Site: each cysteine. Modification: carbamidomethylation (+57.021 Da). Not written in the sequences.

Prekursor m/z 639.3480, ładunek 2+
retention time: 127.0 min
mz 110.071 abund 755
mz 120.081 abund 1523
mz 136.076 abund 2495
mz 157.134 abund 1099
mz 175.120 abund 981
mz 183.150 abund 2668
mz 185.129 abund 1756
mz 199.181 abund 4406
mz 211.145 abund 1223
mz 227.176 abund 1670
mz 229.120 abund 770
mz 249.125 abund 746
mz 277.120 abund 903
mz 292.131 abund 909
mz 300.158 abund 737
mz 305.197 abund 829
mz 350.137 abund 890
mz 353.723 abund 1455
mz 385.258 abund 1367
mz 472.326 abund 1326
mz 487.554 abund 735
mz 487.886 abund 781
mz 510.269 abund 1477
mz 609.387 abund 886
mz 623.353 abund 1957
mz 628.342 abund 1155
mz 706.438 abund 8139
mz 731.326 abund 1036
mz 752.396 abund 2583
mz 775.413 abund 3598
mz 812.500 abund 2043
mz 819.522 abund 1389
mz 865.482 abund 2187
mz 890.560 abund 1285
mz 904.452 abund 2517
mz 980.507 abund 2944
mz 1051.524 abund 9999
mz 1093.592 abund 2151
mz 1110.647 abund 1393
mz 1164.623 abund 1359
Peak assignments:
- 120.08: imm(F)
- 175.12: y1
- 199.18: a2
- 227.18: b2
- 385.26: y3
- 628.34: y5
- 775.41: y6
- 904.45: y7
- 1051.52: y8
Possible peptides:
- LIFEFNEPLR (confident)
Modifications: none
Theoretical neutral mass: 1276.6816 Da
Intensity explained: 35%
Bonds covered: 6 of 9
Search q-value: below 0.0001
From protein: Choline/carnitine acyltransferase domain-containing protein (CELE_T20B3.1, A0A486WVT5)
Observed mass: 1276.681 Da
Probable second peptide in the scan: LALDLEIATYR (2+, m/z 639.36): b2 185.13, y4 510.27, y5 623.35, y6 752.40, y7 865.48, y8 980.51, y9 1093.59, y10 1164.62

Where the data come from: This one is from Caenorhabditis elegans. Protease for the digest: trypsin. Mass spectrometer Orbitrap Fusion Lumos, fragmentation HCD.